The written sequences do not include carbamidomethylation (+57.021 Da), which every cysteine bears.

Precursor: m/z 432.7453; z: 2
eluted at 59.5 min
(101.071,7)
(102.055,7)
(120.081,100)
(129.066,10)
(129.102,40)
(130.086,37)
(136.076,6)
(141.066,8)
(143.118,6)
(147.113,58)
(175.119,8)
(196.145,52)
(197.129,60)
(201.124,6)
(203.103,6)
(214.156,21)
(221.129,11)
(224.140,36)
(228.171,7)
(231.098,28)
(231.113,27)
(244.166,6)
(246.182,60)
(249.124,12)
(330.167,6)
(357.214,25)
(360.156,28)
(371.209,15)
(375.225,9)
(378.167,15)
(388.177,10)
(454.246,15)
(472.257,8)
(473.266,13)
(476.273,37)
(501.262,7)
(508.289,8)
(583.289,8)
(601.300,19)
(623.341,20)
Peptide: QLFTEVK
Confidence in the match: high, 99%
Not ruled out: none
Modifications: none
Bond coverage: 5 of 6
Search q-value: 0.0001
Protein's organism: Fusobacterium nucleatum
Order not shown by the fragments: Q1-L2
Interpreted peaks: a1 at 101.071, immonium E at 102.055, immonium F at 120.081, y1-H2O at 129.102, y1-NH3 at 130.086, y1 at 147.113, internal TE-CO at 203.103, a2 at 214.156, internal FT-CO at 221.129, b2-H2O at 224.140, y2-H2O at 228.171, internal TE at 231.098, internal FT-H2O at 231.113, y2 at 246.182, internal FT at 249.124, internal TEV at 330.167, y3-H2O at 357.214, internal FTE-H2O at 360.156, b3-H2O at 371.209, y3 at 375.225, internal FTE at 378.167, b4-H2O at 472.257, y4 at 476.273, b5-H2O at 601.300, y5 at 623.341

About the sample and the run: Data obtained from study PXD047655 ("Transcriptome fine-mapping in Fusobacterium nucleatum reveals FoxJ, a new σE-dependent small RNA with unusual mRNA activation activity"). The sample under study is from Fusobacterium nucleatum subsp. nucleatum ATCC 23726. Conditions of this sample: strain: ATCC 23726; material: cells; genome: NZ_CP028109.1. Digestion of the proteins employed trypsin. Run on Orbitrap Fusion, fragmented with HCD.